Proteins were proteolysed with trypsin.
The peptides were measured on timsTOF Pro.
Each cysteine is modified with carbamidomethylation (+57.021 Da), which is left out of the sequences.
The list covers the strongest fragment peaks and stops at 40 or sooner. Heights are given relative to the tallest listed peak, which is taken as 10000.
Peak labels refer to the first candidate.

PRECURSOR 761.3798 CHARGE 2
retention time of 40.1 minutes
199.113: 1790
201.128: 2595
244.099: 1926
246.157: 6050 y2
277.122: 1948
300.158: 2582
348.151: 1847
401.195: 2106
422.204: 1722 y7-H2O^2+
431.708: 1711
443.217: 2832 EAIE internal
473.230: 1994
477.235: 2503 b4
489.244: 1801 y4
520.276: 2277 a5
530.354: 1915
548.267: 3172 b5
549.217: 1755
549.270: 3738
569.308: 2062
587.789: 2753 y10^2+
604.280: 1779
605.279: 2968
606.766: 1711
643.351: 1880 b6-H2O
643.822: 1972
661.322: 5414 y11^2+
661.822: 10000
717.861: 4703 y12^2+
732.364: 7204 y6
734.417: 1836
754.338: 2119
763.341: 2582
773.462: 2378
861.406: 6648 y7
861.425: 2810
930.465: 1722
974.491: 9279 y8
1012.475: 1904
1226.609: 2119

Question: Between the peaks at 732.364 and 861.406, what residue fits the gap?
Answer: The gap equals 129.042 and corresponds to glutamate (E), which has a residue mass of 129.043.

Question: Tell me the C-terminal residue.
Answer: R, that is, arginine.

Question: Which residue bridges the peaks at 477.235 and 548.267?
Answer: A residue mass of 71.037, that of alanine (A), matches the observed gap of 71.032.

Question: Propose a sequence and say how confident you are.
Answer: SLFEAIEKDQDAR (confidence 0.99)

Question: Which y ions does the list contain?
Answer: y2, y4, y6, y7, y8, y10, y11 and y12.